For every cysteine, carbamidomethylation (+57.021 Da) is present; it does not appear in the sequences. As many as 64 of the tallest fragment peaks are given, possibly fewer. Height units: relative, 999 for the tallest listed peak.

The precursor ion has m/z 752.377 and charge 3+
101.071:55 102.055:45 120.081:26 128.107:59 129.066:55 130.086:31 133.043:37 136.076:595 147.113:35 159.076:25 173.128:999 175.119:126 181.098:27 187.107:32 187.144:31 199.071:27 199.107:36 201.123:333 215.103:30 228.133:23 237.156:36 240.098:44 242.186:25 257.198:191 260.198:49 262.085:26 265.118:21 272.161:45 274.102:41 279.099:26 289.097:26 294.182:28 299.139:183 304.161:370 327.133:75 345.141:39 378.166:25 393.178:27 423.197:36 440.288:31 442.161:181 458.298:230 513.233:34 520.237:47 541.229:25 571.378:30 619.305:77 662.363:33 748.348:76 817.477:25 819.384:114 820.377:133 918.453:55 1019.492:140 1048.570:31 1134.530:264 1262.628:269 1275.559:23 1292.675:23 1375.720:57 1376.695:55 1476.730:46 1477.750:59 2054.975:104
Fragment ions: y1 at 175.119, y2 at 304.161, y4 at 520.237, y5 at 619.305, y6 at 748.348, y7 at 819.384, y8 at 918.453, y9 at 1019.492, y10 at 1134.530, y11 at 1262.628, y19 at 2054.975, b2 at 201.123, b3 at 272.161, a2 at 173.128, internal GA-CO at 101.071, internal GA at 129.066, internal AS at 159.076, internal LK at 242.186, internal YT at 265.118, internal SEG at 274.102, internal ASEG at 345.141, internal GAYT at 393.178, immonium E at 102.055, immonium Y at 136.076
Likeliest peptide: SIASEGAYTLKDTVAEVTDER, probability 99%
PTMs: none
Molecular formula: C95H155N25O38
Calculated monoisotopic mass: 2254.0965 Da
Cleavages seen: 12 of 20
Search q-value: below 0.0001
Source protein: V-type ATP synthase alpha chain (atpA, A0A0B7GVM1)
Protein positions: 165-185
Measured neutral mass: 2254.109 Da
Stretches of unproven order: S1-I2, S4-L10, T18-D19
Probably co-isolated: YYDVVTCQTQDM(ox)YLPTLK (3+, m/z 752.02): y1 at 147.113, y2 at 260.198, b2 at 327.133, b3 at 442.161, y4 at 458.298, b4 at 541.229, y5 at 571.378

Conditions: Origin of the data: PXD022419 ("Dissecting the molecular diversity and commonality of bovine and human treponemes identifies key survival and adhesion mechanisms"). Sample conditions: material: cell pellet. The digestion used trypsin. For these measurements the instrument was Q Exactive.